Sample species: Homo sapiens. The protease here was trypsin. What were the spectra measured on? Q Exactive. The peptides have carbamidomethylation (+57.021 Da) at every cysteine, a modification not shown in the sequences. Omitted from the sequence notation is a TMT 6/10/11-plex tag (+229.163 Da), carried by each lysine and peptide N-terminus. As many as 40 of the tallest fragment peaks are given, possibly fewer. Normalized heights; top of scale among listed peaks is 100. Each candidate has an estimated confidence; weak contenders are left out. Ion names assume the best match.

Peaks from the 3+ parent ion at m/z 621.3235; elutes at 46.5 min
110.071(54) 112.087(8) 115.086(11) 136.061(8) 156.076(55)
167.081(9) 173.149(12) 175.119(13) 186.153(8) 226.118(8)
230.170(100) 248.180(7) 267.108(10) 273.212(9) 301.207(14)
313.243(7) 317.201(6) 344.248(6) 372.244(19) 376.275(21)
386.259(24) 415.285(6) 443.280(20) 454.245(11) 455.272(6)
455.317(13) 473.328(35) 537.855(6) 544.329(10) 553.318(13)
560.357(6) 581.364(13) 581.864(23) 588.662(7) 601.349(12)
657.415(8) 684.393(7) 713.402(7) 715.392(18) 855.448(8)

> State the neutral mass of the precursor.
By the relation M = (m/z − 1.00728) × 3, M is 1860.949 Da.

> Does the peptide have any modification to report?
Yes, list phosphorylation on S8.

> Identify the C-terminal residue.
Histidine, i.e. H.

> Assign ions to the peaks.
110.071 (immonium H), 156.076 (y1), 230.170 (cleaved tag), 267.108 (y2-H2O), 273.212 (a1), 301.207 (b1), 344.248 (a2), 372.244 (b2), 415.285 (a3), 443.280 (b3), 455.272 (y6(2+)), 544.329 (b4), 588.662 (prec-H3PO4(3+)), 601.349 (b5), 657.415 (int. GKLE), 715.392 (b6), 855.448 (b8-H3PO4)

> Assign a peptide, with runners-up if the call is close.
1. AAATGNAS(+79.97)PGKLEH, probability 0.99

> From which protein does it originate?
Lysine-specific histone demethylase 2 (KDM1B, Q8NB78), residues 240 to 253.

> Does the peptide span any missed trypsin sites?
Total missed: 1 (after K11).

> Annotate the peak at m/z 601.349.
m/z: 601.349 | Ion: b5 | Description: the first 5 residues (AAATG), charge 1+

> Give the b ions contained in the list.
b1, b2, b3, b4, b5 and b6.